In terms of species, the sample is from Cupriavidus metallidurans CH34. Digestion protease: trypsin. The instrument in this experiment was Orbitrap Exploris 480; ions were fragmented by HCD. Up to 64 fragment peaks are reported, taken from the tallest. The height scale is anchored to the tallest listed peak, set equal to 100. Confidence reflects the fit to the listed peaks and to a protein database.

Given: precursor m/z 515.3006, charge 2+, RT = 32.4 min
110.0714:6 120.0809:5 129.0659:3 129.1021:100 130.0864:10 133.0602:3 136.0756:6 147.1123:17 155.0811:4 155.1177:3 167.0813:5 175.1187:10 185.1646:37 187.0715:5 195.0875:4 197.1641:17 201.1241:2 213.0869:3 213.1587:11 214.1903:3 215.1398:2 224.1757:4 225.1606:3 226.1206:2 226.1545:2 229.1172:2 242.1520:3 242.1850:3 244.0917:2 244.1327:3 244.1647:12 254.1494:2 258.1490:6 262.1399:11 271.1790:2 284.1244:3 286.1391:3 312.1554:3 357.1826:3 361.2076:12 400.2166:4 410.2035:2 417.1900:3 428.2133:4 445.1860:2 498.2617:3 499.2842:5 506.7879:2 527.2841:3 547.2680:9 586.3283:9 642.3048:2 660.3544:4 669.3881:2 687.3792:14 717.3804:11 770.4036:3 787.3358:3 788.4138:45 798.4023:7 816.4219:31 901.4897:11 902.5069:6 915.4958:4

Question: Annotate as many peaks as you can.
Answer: y1 = 147.1123; y2 = 262.1399; y3 = 361.2076; y5 = 547.2680; y6 = 660.3544; y7 = 717.3804; y8 = 788.4138; y9 = 901.4897; b2 = 242.1850; b7 = 669.3881; y1-H2O = 129.1021; y1-NH3 = 130.0864; y2-H2O = 244.1327; y8-H2O = 770.4036; b2-H2O = 224.1757; b2-NH3 = 225.1606; a2 = 214.1903; precursor-NH3++ = 506.7879; internal-GEV = 286.1391

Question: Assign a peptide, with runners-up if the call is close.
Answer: KIAGLGEVDK, probability 99%

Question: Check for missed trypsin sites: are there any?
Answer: 1, after K1.